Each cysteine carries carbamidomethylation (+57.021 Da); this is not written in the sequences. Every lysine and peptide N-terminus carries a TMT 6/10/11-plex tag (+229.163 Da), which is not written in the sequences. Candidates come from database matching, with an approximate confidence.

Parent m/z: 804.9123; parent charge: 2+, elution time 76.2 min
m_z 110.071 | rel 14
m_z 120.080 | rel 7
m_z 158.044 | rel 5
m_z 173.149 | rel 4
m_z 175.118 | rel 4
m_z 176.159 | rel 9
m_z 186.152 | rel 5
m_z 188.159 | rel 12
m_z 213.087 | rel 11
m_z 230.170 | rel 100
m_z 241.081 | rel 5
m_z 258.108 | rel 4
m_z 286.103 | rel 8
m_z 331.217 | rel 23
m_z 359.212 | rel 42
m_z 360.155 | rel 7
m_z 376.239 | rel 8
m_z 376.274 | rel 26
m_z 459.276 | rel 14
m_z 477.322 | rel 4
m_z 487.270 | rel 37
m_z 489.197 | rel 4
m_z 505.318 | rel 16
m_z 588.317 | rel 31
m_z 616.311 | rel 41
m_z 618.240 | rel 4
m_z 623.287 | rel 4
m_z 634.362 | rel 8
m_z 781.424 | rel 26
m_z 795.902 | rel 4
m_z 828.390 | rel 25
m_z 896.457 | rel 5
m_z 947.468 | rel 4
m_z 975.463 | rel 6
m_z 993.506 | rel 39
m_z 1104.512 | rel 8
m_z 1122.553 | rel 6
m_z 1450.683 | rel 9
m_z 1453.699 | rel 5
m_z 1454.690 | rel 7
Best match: EQEPDFEEK - secure
Precursor error: +1.0 ppm
Bonds covered: 8 of 8
Protein match: Zinc finger CCCH domain-containing protein 18 (ZC3H18, Q86VM9)
Residues whose order the peaks leave open: none
Identified fragments: y1 = 376.274; y2 = 505.318; y3 = 634.362; y4 = 781.424; y5 = 896.457; y6 = 993.506; y7 = 1122.553; b1 = 359.212; b2 = 487.270; b3 = 616.311; b5 = 828.390; b6 = 975.463; b7 = 1104.512; a1 = 331.217; a2 = 459.276; a3 = 588.317; a6 = 947.468; precursor-H2O(2+) = 795.902; int. PD = 213.087; int. QE = 258.108; int. PDF = 360.155; int. EPDF = 489.197; int. PDFEE = 618.240; imm. F = 120.080; whole tag = 230.170

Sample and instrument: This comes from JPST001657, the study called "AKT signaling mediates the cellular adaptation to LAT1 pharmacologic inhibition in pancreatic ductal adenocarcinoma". Species sampled: Homo sapiens. Experimental condition: strain: MIA PaCa-2; material: cells. Proteolysis: trypsin. Instrument: Q Exactive.